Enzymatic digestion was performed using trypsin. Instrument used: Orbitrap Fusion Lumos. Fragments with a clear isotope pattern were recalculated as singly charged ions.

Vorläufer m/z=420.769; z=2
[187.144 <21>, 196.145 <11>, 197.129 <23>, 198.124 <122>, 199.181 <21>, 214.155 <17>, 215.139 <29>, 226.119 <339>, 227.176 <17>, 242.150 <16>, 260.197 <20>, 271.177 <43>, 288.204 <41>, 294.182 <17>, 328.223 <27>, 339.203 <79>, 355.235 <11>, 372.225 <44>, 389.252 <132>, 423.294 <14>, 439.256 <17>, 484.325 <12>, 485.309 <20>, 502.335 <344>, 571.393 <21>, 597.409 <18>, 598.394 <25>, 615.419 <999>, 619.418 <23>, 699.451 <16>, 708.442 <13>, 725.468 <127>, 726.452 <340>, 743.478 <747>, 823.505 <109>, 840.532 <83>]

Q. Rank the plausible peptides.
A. PQLLTLR
Conf.: confident, 99%

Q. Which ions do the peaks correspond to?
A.
* 187.14 = internal LT-CO
* 197.13 = internal LT-H2O
* 198.12 = a2
* 199.18 = internal LL-CO
* 214.16 = internal QL-CO
* 215.14 = internal LT
* 226.12 = b2
* 227.18 = internal LL
* 242.15 = internal QL
* 271.18 = y2-NH3
* 288.20 = y2
* 328.22 = internal LLT
* 339.20 = b3
* 355.24 = internal QLL
* 372.23 = y3-NH3
* 389.25 = y3
* 484.33 = y4-H2O
* 485.31 = y4-NH3
* 502.34 = y4
* 597.41 = y5-H2O
* 598.39 = y5-NH3
* 615.42 = y5
* 725.47 = y6-H2O
* 726.45 = y6-NH3
* 743.48 = y6
* 840.53 = prec

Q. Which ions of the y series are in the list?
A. y2, y3, y4, y5 and y6.